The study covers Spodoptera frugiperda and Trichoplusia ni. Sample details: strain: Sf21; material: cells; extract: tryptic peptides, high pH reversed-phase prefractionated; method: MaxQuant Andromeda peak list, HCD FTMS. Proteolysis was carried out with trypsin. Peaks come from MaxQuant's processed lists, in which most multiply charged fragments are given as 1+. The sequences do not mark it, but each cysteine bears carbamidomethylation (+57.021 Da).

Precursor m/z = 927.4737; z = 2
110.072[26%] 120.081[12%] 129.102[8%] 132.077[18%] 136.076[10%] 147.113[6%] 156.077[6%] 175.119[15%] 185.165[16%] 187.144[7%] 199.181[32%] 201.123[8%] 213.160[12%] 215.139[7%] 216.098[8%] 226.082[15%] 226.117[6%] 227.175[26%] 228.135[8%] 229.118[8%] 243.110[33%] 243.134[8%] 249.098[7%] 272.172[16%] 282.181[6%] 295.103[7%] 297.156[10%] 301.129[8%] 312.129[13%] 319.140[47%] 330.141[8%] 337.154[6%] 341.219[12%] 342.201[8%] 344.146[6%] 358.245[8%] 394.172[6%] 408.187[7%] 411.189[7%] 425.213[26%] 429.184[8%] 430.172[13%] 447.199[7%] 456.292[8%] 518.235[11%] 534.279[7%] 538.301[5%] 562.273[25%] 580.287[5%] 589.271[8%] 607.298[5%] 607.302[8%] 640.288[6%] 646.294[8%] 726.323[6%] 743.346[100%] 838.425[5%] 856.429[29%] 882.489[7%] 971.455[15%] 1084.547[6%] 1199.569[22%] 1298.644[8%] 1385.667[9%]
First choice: LLNQSVDLDLPGAAQHY - 0.99
Modified residues: none
Formula: C82H128N22O27
Precursor error: +0.5 ppm
Backbone bonds with an ion: 14 of 16
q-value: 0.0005
Precursor neutral mass: 1852.933 Da
Cleavage: one end was not made by the enzyme
Residues the ladder does not order: H16-Y17
Explained peaks: 110.07 [Imm-H], 136.08 [Imm-Y], 199.18 [a2], 201.12 [internal-DL-CO], 216.10 [internal-QS], 226.12 [internal-PGA], 227.18 [b2], 228.14 [internal-LN], 229.12 [internal-DL], 243.11 [internal-NQ], 297.16 [internal-PGAA], 301.13 [y2-H2O], 312.13 [internal-NQS-H2O], 319.14 [y2], 330.14 [internal-NQS], 341.22 [b3], 342.20 [internal-LDL], 344.15 [internal-DLD], 425.21 [internal-PGAAQ], 430.17 [y3-NH3], 447.20 [y3], 518.24 [y4], 538.30 [b5-H2O], 562.27 [internal-PGAAQH], 589.27 [y5], 646.29 [y6], 726.32 [y7-NH3], 743.35 [y7], 856.43 [y8], 971.46 [y9], 1084.55 [y10], 1199.57 [y11], 1298.64 [y12], 1385.67 [y13]